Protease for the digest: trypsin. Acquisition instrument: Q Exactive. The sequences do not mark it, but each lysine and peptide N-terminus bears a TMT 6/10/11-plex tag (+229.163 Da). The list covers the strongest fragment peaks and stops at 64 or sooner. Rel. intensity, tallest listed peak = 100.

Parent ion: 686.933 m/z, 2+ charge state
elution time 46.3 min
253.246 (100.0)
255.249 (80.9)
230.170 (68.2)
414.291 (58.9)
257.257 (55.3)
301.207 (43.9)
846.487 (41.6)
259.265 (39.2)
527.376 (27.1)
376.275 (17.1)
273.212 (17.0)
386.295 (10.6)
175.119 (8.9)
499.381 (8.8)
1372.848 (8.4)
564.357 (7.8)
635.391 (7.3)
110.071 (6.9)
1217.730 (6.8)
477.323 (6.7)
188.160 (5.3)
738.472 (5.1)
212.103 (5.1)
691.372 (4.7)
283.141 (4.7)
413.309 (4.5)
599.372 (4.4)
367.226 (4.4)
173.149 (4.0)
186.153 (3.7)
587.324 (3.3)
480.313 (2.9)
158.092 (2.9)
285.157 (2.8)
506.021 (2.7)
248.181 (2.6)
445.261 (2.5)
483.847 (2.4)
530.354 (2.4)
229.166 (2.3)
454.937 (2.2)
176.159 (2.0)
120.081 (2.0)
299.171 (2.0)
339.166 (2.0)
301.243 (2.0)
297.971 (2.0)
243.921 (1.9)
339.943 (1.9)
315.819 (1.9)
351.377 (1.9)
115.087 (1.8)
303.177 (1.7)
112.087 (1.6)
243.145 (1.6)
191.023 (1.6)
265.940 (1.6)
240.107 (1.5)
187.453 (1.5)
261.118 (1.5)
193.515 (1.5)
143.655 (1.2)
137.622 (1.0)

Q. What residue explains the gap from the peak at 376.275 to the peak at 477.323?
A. They sit 101.048 apart, and that matches threonine (T) (residue mass 101.048).

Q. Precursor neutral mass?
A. 1371.851 Da; that is (m/z − 1.00728) times 2.

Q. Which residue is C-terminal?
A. The residue is lysine (K).

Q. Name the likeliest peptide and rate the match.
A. ALLPNASTK
Certainty: 0.99
Other possibilities: none close

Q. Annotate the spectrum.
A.
m/z 230.170: whole tag
m/z 414.291: b2
m/z 301.207: b1
m/z 846.487: y6
m/z 527.376: b3
m/z 376.275: y1
m/z 273.212: a1
m/z 386.295: a2
m/z 499.381: a3
m/z 1372.848: precursor
m/z 564.357: y3
m/z 635.391: y4
m/z 477.323: y2
m/z 738.472: b5
m/z 283.141: int PNA